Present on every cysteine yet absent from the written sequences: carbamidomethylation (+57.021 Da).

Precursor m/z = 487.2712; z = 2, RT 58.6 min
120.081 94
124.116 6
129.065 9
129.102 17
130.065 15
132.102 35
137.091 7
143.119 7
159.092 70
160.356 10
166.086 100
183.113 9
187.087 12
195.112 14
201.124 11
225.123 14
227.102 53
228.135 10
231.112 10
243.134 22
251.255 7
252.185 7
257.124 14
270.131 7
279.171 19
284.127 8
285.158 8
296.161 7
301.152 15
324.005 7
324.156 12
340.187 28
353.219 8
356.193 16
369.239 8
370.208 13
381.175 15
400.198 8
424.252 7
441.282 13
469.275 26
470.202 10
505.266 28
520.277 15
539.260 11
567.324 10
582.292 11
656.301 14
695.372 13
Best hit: GAVGALPEIF (0.99)
Precursor mass error: -0.2 ppm | Cleavages seen: 7 of 9 | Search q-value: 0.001 | Observed mass: 972.528 Da
Peak annotations:
m/z 120.081: imm(F)
m/z 129.065: b2
m/z 166.086: y1
m/z 228.135: b3
m/z 279.171: y2
m/z 285.158: b4
m/z 340.187: int LPE
m/z 356.193: b5
m/z 441.282: a6
m/z 469.275: b6
m/z 505.266: y4
m/z 695.372: b8

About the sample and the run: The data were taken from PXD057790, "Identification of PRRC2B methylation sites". The biological material was derived from Homo sapiens. Digestion enzyme: chymotrypsin. Run on Q Exactive, fragmented with HCD.